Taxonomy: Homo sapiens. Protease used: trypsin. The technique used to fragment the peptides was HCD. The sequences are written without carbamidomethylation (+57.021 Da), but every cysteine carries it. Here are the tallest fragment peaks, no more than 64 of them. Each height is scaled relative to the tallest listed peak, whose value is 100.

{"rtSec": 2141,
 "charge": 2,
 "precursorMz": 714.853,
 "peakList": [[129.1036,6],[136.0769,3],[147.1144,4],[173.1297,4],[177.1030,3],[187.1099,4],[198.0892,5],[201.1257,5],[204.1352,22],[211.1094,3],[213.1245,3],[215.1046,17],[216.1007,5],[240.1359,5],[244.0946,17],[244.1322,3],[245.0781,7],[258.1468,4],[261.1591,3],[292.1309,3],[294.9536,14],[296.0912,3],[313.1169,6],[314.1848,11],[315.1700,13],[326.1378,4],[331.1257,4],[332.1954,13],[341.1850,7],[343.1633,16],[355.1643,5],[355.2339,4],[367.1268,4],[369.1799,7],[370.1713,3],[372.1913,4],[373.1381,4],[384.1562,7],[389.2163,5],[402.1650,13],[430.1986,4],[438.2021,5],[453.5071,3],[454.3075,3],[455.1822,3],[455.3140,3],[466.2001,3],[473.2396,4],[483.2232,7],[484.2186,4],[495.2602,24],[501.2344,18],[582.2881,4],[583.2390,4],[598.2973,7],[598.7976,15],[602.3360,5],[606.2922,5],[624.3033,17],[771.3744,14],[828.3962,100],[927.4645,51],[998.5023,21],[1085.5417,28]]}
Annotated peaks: 147.1144: y1; 204.1352: y2; 332.1954: y3; 495.2602: y4; 624.3033: y5; 771.3744: y6; 828.3962: y7; 927.4645: y8; 998.5023: y9; 1085.5417: y10; 215.1046: b2; 343.1633: b3; 430.1986: b4; 501.2344: b5; 129.1036: y1-H2O; 314.1848: y3-H2O; 606.2922: y5-H2O; 598.2973: y11-H2O++; 326.1378: b3-NH3; 483.2232: b5-H2O; 582.2881: b6-H2O; 187.1099: a2; 315.1700: a3; 473.2396: a5; 198.0892: int QS-H2O; 216.1007: int QS; 240.1359: int SAV-H2O; 244.0946: int DQ; 258.1468: int SAV; 292.1309: int YQ; 313.1169: int DQS-H2O; 331.1257: int DQS; 402.1650: int DQSA; 136.0769: imm(Y); 598.7976: y11-H2O++ 13C
Top hit: VDQSAVGFEYQGK via the M+1 peak
Confidence in the match: 90%
PTMs: none
Share of listed intensity explained: 79%
Bonds covered: 11 of 12
Measured neutral mass: 1427.691 Da (M+1 peak)
Order not shown by the fragments: V1-D2